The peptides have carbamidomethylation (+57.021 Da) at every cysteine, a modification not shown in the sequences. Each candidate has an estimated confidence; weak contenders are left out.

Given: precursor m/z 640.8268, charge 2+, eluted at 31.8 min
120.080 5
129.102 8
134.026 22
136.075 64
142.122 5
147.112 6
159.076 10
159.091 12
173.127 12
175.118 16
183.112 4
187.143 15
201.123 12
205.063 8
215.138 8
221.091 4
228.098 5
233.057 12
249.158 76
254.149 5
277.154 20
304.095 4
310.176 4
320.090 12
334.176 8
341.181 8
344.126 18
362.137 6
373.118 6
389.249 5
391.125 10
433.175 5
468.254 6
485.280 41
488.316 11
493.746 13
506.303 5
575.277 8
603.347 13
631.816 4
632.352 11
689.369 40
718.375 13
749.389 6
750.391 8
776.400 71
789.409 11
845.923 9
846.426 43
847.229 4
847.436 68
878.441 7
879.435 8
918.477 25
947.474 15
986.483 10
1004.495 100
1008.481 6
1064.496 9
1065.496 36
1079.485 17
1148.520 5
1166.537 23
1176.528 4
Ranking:
1. LYGTGADDVTLR (near certain)
Chemical formula: C55H89N15O20
Share of listed intensity explained: 47%
Order not fixed by the main ion series: L1-Y2, T10-L11
Identified fragments:
120.080 5 unknown
129.102 8 unknown
134.026 22 unknown
136.075 64 imm. Y
142.122 5 unknown
147.112 6 unknown
159.076 10 internal GT
159.091 12 unknown
173.127 12 internal VT-CO
175.118 16 y1
183.112 4 internal VT-H2O
187.143 15 internal TL-CO
201.123 12 internal VT
205.063 8 unknown
215.138 8 internal TL
221.091 4 internal YG
228.098 5 unknown
233.057 12 unknown
249.158 76 a2
254.149 5 unknown
277.154 20 b2
304.095 4 unknown
310.176 4 unknown
320.090 12 unknown
334.176 8 b3
341.181 8 unknown
344.126 18 unknown
362.137 6 unknown
373.118 6 unknown
389.249 5 y3
391.125 10 unknown
433.175 5 unknown
468.254 6 unknown
485.280 41 unknown
488.316 11 y4
493.746 13 y10-H2O(2+)
506.303 5 unknown
575.277 8 y11-H2O(2+)
603.347 13 y5
631.816 4 p-H2O(2+)
632.352 11 unknown
689.369 40 unknown
718.375 13 y6
749.389 6 unknown
750.391 8 unknown
776.400 71 unknown
789.409 11 y7
845.923 9 unknown
846.426 43 y8
847.229 4 unknown
847.436 68 unknown
878.441 7 unknown
879.435 8 unknown
918.477 25 unknown
947.474 15 y9
986.483 10 y10-H2O
1004.495 100 y10
1008.481 6 unknown
1064.496 9 unknown
1065.496 36 unknown
1079.485 17 unknown
1148.520 5 unknown
1166.537 23 unknown
1176.528 4 unknown

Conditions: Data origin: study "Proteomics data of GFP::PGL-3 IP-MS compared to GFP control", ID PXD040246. Sample origin: Caenorhabditis elegans. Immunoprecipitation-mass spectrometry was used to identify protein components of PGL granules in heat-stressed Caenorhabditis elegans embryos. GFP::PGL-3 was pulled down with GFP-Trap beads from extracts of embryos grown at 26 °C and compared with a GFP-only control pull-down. Sample conditions: material: embryos; treatment: heat stress (26 °C); extract: GFP-Trap immunoprecipitation. The peptides come from proteins digested with trypsin. MS/MS on Orbitrap Exploris 480, fragmentation by HCD.